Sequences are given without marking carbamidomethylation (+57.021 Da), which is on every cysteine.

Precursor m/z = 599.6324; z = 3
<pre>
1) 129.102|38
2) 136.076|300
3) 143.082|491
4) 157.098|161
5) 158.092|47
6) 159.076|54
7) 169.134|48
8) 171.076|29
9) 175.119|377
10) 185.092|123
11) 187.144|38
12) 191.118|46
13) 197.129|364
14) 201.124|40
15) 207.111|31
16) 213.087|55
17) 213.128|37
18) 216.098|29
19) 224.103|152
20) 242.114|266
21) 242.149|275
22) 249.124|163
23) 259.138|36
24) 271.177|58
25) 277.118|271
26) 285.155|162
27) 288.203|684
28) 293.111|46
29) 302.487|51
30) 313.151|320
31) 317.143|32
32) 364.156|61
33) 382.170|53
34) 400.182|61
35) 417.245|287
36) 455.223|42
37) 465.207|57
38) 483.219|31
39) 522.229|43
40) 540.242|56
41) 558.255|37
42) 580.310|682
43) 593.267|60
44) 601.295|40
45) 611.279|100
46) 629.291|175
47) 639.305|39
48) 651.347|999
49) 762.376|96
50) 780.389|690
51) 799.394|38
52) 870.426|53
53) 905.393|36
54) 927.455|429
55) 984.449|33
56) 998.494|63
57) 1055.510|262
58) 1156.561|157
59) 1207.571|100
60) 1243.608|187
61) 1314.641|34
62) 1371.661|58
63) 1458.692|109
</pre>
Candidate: AAVPSGASTGAFEAYELR
Probability: 99%
Alternative assignments: none
Mods: none; Elemental formula: C79H121N21O27; Calculated mass: 1795.8741 Da; Mass error: +0.7 ppm; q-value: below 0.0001; Observed mass: 1795.875 Da; Stretches of unproven order: none
Fragment assignments:
<pre>
1) 129.102|38 = unknown
2) 136.076|300 = Y immonium
3) 143.082|491 = b2
4) 157.098|161 = PS-CO internal
5) 158.092|47 = y1-NH3
6) 159.076|54 = AS internal
7) 169.134|48 = VP-CO internal
8) 171.076|29 = unknown
9) 175.119|377 = y1
10) 185.092|123 = PS internal
11) 187.144|38 = unknown
12) 191.118|46 = unknown
13) 197.129|364 = VP internal
14) 201.124|40 = unknown
15) 207.111|31 = unknown
16) 213.087|55 = unknown
17) 213.128|37 = unknown
18) 216.098|29 = SGA internal
19) 224.103|152 = PSG-H2O internal
20) 242.114|266 = PSG internal
21) 242.149|275 = b3
22) 249.124|163 = FE-CO internal
23) 259.138|36 = unknown
24) 271.177|58 = y2-NH3
25) 277.118|271 = FE internal
26) 285.155|162 = unknown
27) 288.203|684 = y2
28) 293.111|46 = unknown
29) 302.487|51 = unknown
30) 313.151|320 = PSGA internal
31) 317.143|32 = GAST internal
32) 364.156|61 = unknown
33) 382.170|53 = unknown
34) 400.182|61 = PSGAS internal
35) 417.245|287 = y3
36) 455.223|42 = y7-H2O++
37) 465.207|57 = unknown
38) 483.219|31 = unknown
39) 522.229|43 = unknown
40) 540.242|56 = unknown
41) 558.255|37 = unknown
42) 580.310|682 = y4
43) 593.267|60 = unknown
44) 601.295|40 = unknown
45) 611.279|100 = unknown
46) 629.291|175 = unknown
47) 639.305|39 = unknown
48) 651.347|999 = y5
49) 762.376|96 = y6-H2O
50) 780.389|690 = y6
51) 799.394|38 = b10
52) 870.426|53 = b11
53) 905.393|36 = unknown
54) 927.455|429 = y7
55) 984.449|33 = unknown
56) 998.494|63 = y8
57) 1055.510|262 = y9
58) 1156.561|157 = y10
59) 1207.571|100 = unknown
60) 1243.608|187 = y11
61) 1314.641|34 = y12
62) 1371.661|58 = y13
63) 1458.692|109 = y14
</pre>

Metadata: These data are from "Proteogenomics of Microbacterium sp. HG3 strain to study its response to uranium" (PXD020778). The analysed material came from Microbacterium sp. Sample conditions: strain: HG3. Enzyme: trypsin. Acquisition instrument: Q Exactive HF.